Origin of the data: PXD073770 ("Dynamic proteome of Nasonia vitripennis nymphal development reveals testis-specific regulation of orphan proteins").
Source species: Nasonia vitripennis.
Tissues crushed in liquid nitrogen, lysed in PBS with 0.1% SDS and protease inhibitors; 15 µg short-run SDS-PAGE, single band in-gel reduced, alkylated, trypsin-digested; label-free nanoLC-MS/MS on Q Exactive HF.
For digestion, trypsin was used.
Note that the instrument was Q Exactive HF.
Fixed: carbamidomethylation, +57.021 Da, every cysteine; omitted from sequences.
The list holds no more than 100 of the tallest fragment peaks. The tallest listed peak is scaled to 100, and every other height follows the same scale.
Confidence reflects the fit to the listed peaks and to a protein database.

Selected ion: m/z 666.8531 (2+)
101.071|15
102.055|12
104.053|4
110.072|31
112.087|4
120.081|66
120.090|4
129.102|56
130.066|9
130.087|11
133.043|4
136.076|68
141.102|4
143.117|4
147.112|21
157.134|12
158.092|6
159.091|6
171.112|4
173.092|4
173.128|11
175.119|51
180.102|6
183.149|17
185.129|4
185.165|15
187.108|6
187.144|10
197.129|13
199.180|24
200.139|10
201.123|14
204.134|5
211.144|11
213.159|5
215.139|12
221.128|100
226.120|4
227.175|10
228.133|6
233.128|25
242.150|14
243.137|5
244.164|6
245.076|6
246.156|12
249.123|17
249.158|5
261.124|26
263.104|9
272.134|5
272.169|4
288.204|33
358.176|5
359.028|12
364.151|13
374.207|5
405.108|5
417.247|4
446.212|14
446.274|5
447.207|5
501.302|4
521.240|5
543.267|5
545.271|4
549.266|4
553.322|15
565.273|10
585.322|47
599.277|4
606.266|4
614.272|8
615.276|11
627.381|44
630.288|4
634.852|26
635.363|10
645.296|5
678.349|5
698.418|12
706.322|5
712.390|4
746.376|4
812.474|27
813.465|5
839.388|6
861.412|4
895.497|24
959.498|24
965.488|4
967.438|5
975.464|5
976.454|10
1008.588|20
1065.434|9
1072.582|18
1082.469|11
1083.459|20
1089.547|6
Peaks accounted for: {"y1 +R": 175.119, "y2 +L": 288.204, "y3 +E": 417.247, "y5 +PI": 627.381, "y6 +A": 698.418, "y8 +M[Oxidation]N": 959.498, "y9 +L": 1072.582, "y10^2 +P": 585.322, "b2 +YP": 261.124, "b3 +L": 374.207, "b4 +M[Oxidation]": 521.240, "b6 +NA": 706.322, "y1-NH3": 158.092, "y8-CH4SO": 895.497, "y9-CH4SO": 1008.588, "y10-CH4SO^2": 553.322, "a2": 233.128, "precursor-CH4SO^2": 634.852, "immonium E": 102.055, "immonium M": 104.053, "immonium R-NH3": 112.087, "immonium Y": 136.076}
Peptide matches:
* YPLM[Oxidation]NAPIELR (0.99)
Formula: C60H97N15O17S
Calculated monoisotopic mass: 1331.6908 Da
Mass error: +0.7 ppm
Share of listed intensity explained: 35%
Bond coverage: 9 of 10
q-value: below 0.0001
Measured neutral mass: 1331.692 Da
Stretches of unproven order: P7-I8